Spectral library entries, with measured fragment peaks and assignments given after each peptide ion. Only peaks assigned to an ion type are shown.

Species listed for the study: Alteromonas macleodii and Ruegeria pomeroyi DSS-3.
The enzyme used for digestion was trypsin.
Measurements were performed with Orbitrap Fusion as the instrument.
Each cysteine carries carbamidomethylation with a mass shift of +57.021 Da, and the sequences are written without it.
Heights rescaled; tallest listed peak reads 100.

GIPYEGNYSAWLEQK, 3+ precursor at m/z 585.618
159.091 100 imm. W
171.113 31 b2
233.128 73 internal-PY-CO
243.132 12 internal-LE
257.160 33 y2-H2O
258.122 13 internal-AW
258.145 46 y2-NH3
261.123 45 internal-PY
272.176 18 internal-WL-CO
275.171 44 y2
293.113 9 internal-YE
300.171 11 internal-WL
343.678 18 y5-NH3^2
345.156 8 internal-SAW
352.195 10 y5^2
386.203 67 y3-H2O
390.165 38 internal-PYE
404.213 35 y3
429.213 10 internal-WLE
517.297 79 y4
561.230 51 internal-PYEGN
703.376 75 y5
724.292 19 internal-PYEGNY
774.414 59 y6
861.443 32 y7
1195.574 8 y10
Match probability: 0.99

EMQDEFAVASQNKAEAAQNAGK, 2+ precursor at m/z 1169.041
204.134 25 y2
243.079 14 b2-H2O
244.093 24 internal-QD
245.076 23 internal-DE
260.106 14 internal-MQ
275.171 34 y3
371.137 31 b3-H2O
372.188 11 y4-NH3
373.134 21 internal-QDE
375.133 12 internal-MQD
389.149 12 b3
389.213 50 y4
392.144 17 internal-DEF
463.182 16 internal-DEFA
486.165 37 b4-H2O
504.177 21 b4
517.273 24 y5
588.309 37 y6
615.207 34 b5-H2O
633.214 21 b5
659.345 42 y7
762.272 21 b6-H2O
780.284 13 b6
788.391 25 y8
833.311 21 b7-H2O
851.322 26 b7
859.427 35 y9
917.459 11 y18^2
950.395 16 b8
987.526 16 y10
1101.564 23 y11
1160.036 24 prec-H2O^2
1212.603 12 y12-NH3
1229.621 15 y12
1316.655 66 y13
1370.673 22 y14-NH3
1387.694 100 y14
1486.759 45 y15
1557.797 39 y16
1704.868 19 y17
Match probability: 0.99

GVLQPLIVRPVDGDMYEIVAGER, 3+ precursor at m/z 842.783
157.097 15 b2
175.119 12 y1
183.149 7 internal-PL-CO
185.165 5 internal-VL-CO
211.144 9 internal-PL
213.160 6 internal-VL
242.149 36 internal-LQ
270.181 21 b3
324.228 4 internal-PLI
361.182 4 y3
398.242 3 b4
415.192 3 y4-NH3
432.220 8 y4
531.289 8 y5
579.399 5 internal-PLIVR
644.372 10 y6
773.417 7 y7
903.446 6 y16^2
936.471 4 y8
959.987 6 y17^2
1016.529 5 y18^2
1017.026 8 y18^2 M+1
1056.552 4 y19-NH3^2
1065.057 100 y19^2
1067.510 8 y9
1120.571 8 y20-NH3^2
1129.081 6 y20^2
1185.627 4 y21^2
1239.565 17 y11
1550.720 8 y14
Match probability: 0.99

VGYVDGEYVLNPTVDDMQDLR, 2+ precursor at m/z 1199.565
175.119 10 y1
193.097 2 internal-GY-CO
221.092 5 internal-GY
235.144 7 internal-YV-CO
263.139 5 internal-YV
272.124 3 internal-VDG
288.202 50 y2
302.098 9 internal-DGE
320.160 24 b3
350.134 6 internal-GEY
378.165 4 internal-YVD
391.234 7 a4
401.167 4 internal-VDGE
403.232 5 y3
419.228 4 b4
435.187 7 internal-GYVD
449.203 5 internal-GEYV
465.161 10 internal-DGEY
516.245 3 b5-H2O
531.288 4 y4
534.254 6 b5
573.265 3 b6-H2O
662.328 24 y5
692.323 3 a7
702.308 6 b7-H2O
720.318 9 b7
777.354 21 y6
855.386 4 a8
865.372 5 b8-H2O
883.382 12 b8
892.381 17 y7
982.449 6 b9
991.451 6 y8
1092.500 7 y9
1095.532 3 b10
1171.539 6 y10-H2O
1189.550 100 y10
1285.581 3 y11-H2O
1286.572 8 y11-NH3
1303.593 46 y11
1416.677 48 y12
1515.744 20 y13
1678.812 17 y14
1807.851 3 y15
1864.873 7 y16
1979.912 7 y17
Match probability: 0.99

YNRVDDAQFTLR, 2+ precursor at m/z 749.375
158.092 11 y1-NH3
175.119 57 y1
187.144 10 internal-TL-CO
197.128 28 internal-TL-H2O
215.138 9 internal-TL
261.087 9 b2-NH3
271.176 11 y2-NH3
278.114 14 b2
288.202 8 y2
315.130 13 internal-DAQ
372.225 10 y3-NH3
417.187 13 b3-NH3
434.215 19 b3
648.309 40 b5
735.414 100 y6
740.373 17 prec-H2O^2
763.336 80 b6
834.381 10 b7
850.441 45 y7
962.427 20 b8
965.466 30 y8
1064.532 28 y9
1109.502 11 b9
Match probability: 0.99

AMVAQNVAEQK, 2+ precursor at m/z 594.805
171.113 9 internal-VA
175.090 75 a2
183.076 3 internal-AE-H2O
186.123 4 internal-NV-CO
200.103 11 internal-AQ
201.087 5 internal-AE
203.085 100 b2
214.118 6 internal-NV
231.116 4 internal-MV
243.109 5 internal-QN
257.161 11 y2-H2O
258.144 18 y2-NH3
275.171 18 y2
285.155 5 internal-NVA
299.171 4 internal-VAQ
302.153 28 b3
314.146 10 internal-AQN
329.145 5 internal-AEQ
342.177 5 internal-QNV
373.190 5 b4
386.203 19 y3-H2O
399.708 5 y7-H2O^2
404.214 12 y3
413.214 12 internal-VAQN
414.200 5 internal-NVAE
458.223 3 y4-NH3
475.251 37 y4
574.319 13 y5
671.334 5 y6-NH3
688.362 28 y6
798.409 5 y7-H2O
799.395 17 y7-NH3
816.420 17 y7
870.433 6 y8-NH3
887.457 53 y8
969.502 3 y9-NH3
986.525 24 y9
Match probability: 0.99